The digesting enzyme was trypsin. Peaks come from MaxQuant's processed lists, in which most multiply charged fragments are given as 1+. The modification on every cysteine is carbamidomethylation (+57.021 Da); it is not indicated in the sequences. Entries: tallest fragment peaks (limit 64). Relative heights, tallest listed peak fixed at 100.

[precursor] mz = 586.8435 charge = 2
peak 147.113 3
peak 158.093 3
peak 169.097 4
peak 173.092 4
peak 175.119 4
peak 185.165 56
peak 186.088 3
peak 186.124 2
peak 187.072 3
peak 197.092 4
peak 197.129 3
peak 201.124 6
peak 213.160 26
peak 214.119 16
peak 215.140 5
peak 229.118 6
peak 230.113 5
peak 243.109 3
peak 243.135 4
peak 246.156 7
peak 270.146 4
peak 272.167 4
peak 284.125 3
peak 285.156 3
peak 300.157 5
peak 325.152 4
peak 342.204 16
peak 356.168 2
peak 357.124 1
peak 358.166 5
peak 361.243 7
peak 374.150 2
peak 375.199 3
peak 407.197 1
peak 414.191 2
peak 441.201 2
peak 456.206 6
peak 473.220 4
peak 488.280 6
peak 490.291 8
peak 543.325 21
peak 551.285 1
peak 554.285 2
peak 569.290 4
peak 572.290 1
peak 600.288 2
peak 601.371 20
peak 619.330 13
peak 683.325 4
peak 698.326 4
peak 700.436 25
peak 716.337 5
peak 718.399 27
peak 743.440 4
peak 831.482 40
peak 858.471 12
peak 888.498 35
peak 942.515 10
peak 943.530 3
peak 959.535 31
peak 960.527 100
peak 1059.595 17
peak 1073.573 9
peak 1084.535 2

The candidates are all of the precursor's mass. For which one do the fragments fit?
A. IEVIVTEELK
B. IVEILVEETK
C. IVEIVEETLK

IVEIVEETLK, choice C.

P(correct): 0.99
Fragment matches: 147.113 -> y1, 361.243 -> y3, 490.291 -> y4, 619.330 -> y5, 718.399 -> y6, 831.482 -> y7, 960.527 -> y8, 1059.595 -> y9, 213.160 -> b2, 342.204 -> b3, 942.515 -> y8-H2O, 185.165 -> a2, 197.129 -> int TL-H2O, 201.124 -> int VE-CO, 215.140 -> int TL, 229.118 -> int VE, 243.135 -> int EI